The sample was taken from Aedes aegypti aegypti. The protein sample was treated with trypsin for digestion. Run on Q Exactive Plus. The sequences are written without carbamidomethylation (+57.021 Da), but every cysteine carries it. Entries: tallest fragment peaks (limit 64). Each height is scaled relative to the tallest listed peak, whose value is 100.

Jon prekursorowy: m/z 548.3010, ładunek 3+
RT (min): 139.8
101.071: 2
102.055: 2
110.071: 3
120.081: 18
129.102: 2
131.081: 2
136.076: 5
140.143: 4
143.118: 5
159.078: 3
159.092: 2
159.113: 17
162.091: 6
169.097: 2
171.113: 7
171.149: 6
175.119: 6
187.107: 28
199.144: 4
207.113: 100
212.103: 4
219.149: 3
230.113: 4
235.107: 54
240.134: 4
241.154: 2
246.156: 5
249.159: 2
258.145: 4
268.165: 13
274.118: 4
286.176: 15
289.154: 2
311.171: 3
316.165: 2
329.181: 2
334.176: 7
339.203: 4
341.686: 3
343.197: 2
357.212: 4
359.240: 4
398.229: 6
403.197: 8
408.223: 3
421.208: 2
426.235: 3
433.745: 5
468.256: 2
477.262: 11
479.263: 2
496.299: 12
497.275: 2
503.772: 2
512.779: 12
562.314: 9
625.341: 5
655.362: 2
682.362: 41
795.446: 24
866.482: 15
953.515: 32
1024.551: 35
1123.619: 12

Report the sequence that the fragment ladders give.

Precursor m/z 548.3010, charge 3+, neutral mass 1641.881 Da.

Here is the y series, read from the C-terminus and starting from water plus a proton (19.018):
y1 175.119: +156.101 = R
y2 246.156: +71.037 = A
y3 359.240: +113.084 = L/I
y4 496.299: +137.059 = H
y5 625.341: +129.042 = E
y6 682.362: +57.021 = G
y7 795.446: +113.084 = L/I
y8 866.482: +71.036 = A
y9 953.515: +87.033 = S
y10 1024.551: +71.036 = A
y11 1123.619: +99.068 = V
Beyond the last y ion, up to the whole peptide (MH+): 519.27 = an open gap

b series read N-terminus first; origin at a proton (1.007):
b2 235.107: +234.100 = a gap that may be A + Y, or F + S, or H + P (this step gives no order)
b3 334.176: +99.069 = V
b4 421.208: +87.032 = S

Across the two ladders, b 421.208 to the complement of y 1123.619: 99.07 = V

That gives [234.100 Da]VSVVASALGEHLAR; these steps do not settle the rest. L = Leu or Ile.

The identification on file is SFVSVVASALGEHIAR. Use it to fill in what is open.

SF weighs 234.100, for the gap of 234.100.
Total: 1641.884 Da calculated, 1641.881 Da from the precursor.

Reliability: very high
Peaks accounted for:
175.12,y1
246.16,y2
359.24,y3
496.30,y4
625.34,y5
682.36,y6
341.69,y6²⁺
795.45,y7
398.23,y7²⁺
866.48,y8
433.75,y8²⁺
953.52,y9
477.26,y9²⁺
1024.55,y10
512.78,y10²⁺
1123.62,y11
562.31,y11²⁺
655.36,y13²⁺
235.11,b2
334.18,b3
421.21,b4
468.26,y9-H2O²⁺
503.77,y10-H2O²⁺
316.17,b3-H2O
403.20,b4-H2O
207.11,a2
131.08,int. AS-CO
143.12,int. VA-CO
159.08,int. AS
159.11,int. VS-CO
169.10,int. VS-H2O
171.11,int. VA
171.15,int. VV-CO
187.11,int. VS
199.14,int. VV
212.10,int. ASA-H2O
230.11,int. ASA
240.13,int. VAS-H2O
258.15,int. VAS
268.17,int. VSV-H2O
286.18,int. VSV
329.18,int. VASA
343.20,int. ASAL
357.21,int. SVVA
102.06,imm E
110.07,imm H
120.08,imm F